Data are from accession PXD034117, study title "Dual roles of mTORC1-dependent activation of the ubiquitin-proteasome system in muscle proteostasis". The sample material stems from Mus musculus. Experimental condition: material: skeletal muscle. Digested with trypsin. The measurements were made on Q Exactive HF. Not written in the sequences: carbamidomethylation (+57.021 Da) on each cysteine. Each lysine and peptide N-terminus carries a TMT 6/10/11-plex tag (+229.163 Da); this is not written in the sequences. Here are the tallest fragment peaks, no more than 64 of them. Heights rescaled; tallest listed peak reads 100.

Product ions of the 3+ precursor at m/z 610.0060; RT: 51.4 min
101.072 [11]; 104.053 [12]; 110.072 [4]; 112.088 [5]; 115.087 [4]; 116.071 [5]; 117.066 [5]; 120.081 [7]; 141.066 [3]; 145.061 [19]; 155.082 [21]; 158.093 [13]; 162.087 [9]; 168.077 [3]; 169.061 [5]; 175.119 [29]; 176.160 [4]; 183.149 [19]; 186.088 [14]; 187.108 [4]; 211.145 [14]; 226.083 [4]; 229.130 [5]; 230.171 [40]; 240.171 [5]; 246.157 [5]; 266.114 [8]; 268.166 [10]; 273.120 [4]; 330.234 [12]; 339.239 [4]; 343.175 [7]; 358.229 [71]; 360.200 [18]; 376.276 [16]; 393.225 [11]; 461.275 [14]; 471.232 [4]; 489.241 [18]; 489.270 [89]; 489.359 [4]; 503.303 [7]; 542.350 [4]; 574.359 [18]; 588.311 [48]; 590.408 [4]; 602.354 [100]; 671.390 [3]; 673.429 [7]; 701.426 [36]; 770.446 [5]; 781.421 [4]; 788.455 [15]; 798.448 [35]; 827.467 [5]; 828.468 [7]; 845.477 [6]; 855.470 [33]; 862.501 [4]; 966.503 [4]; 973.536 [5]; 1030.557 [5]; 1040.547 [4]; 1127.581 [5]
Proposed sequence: QMLVSGQGPLVENAR
How sure: 99%
Close rivals: nothing close
Matched intensity: 87%; Precursor neutral mass: 1826.996 Da
Matched peaks:
Q immonium	101.072
M immonium	104.053
R-NH3 immonium	112.088
internal SG-CO	117.066
internal SG	145.061
internal GP	155.082
y(1)-NH3	158.093
y(1)	175.119
internal PL-CO	183.149
internal GQ	186.088
internal VS	187.108
internal PL	211.145
y(2)-NH3	229.130
intact tag	230.171
y(2)	246.157
internal GPL	268.166
internal SGQ	273.120
a(1)	330.234
y(3)-NH3	343.175
b(1)	358.229
y(3)	360.200
a(2)	461.275
y(4)-H2O	471.232
y(4)	489.241
b(2)	489.270
a(3)	574.359
y(5)	588.311
b(3)	602.354
a(4)	673.429
b(4)	701.426
b(5)-H2O	770.446
y(7)-NH3	781.421
b(5)	788.455
y(7)	798.448
b(6)-H2O	827.467
b(6)	845.477
y(8)	855.470
y(9)-NH3	966.503
b(7)	973.536
b(8)	1030.557
y(10)	1040.547
y(11)	1127.581